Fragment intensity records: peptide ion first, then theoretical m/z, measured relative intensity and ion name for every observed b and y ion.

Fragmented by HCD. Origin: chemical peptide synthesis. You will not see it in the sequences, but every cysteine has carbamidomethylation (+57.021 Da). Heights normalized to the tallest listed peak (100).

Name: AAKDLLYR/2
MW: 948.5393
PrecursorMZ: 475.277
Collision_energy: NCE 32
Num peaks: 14
143.081 8 b2
175.119 16 y1
271.176 2 b3
338.182 8 y2
386.203 8 b4
404.240 29 y6++
439.758 13 y7++
451.266 16 y3
499.287 2 b5
564.350 38 y4
612.372 2 b6
679.377 100 y5
807.472 28 y6
878.509 4 y7

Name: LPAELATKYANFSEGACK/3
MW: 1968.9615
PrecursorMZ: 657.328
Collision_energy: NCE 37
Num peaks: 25
147.113 30 y1
211.144 35 b2
282.181 16 b3
307.143 100 y2
378.181 22 y3
411.224 53 b4
435.202 85 y4
524.308 7 b5
564.245 39 y5
595.345 6 b6
637.795 15 y11++
651.277 81 y6
688.319 11 y12++
723.838 11 y13++
780.380 15 y14++
798.345 48 y7
844.901 9 y15++
880.420 17 y16++
912.388 45 y8
983.425 55 y9
1058.588 3 b10
1146.488 61 y10
1274.583 17 y11
1375.631 15 y12
1446.668 9 y13

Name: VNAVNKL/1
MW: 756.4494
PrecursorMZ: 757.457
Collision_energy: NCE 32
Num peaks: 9
214.119 33 b2
260.197 12 y2
285.156 100 b3
374.240 33 y3
384.224 16 b4
473.308 5 y4
498.267 10 b5
544.345 9 y5
626.362 4 b6

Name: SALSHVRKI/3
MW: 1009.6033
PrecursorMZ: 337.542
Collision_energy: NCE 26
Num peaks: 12
159.076 21 b2
260.197 2 y2
272.160 1 b3
326.716 57 y5++
370.232 92 y6++
416.298 10 y3
426.774 100 y7++
440.262 1 b8++
462.293 52 y8++
515.366 26 y4
652.425 15 y5
739.457 23 y6

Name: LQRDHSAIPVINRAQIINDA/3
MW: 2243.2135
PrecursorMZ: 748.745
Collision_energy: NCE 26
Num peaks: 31
205.082 21 y2
319.125 33 y3
325.672 2 b5++
369.188 15 b6++
404.707 79 b7++
432.209 12 y4
461.249 100 b8++
509.775 13 b9++
513.278 4 b4
545.293 9 y5
559.309 17 b10++
615.851 5 b11++
650.337 4 b5
662.373 24 y12++
672.873 2 b12++
673.352 4 y6
737.369 2 b6
750.923 10 b13++
786.442 7 b14++
808.406 15 b7
850.471 34 b15++
900.490 2 y8
907.013 57 b16++
921.490 63 b8
963.555 61 b17++
1014.533 9 y9
1020.577 17 b18++
1078.090 1 b19++
1127.617 10 y10
1226.685 4 y11
1323.738 28 y12

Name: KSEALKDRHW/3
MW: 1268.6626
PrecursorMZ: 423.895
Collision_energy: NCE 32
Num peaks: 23
173.092 1 b3++
205.097 13 y1
216.134 1 b2
249.632 4 y3++
307.146 3 y4++
342.156 10 y2
345.177 2 b3
371.193 12 y5++
416.214 4 b4
427.735 13 y6++
463.254 30 y7++
464.764 3 b8++
498.257 17 y3
527.775 16 y8++
529.298 3 b5
533.294 8 b9++
571.291 100 y9++
613.284 50 y4
741.379 44 y5
772.420 2 b7
854.463 14 y6
925.500 15 y7
928.521 2 b8

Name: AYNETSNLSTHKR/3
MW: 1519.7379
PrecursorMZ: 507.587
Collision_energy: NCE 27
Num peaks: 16
175.119 2 y1
235.108 12 b2
349.151 2 b3
428.243 1 y7++
440.273 1 y3
471.759 7 y8++
522.283 22 y9++
541.320 2 y4
586.805 19 y10++
628.353 5 y5
643.826 100 y11++
725.358 8 y12++
741.437 2 y6
855.480 1 y7
942.512 2 y8
1043.559 2 y9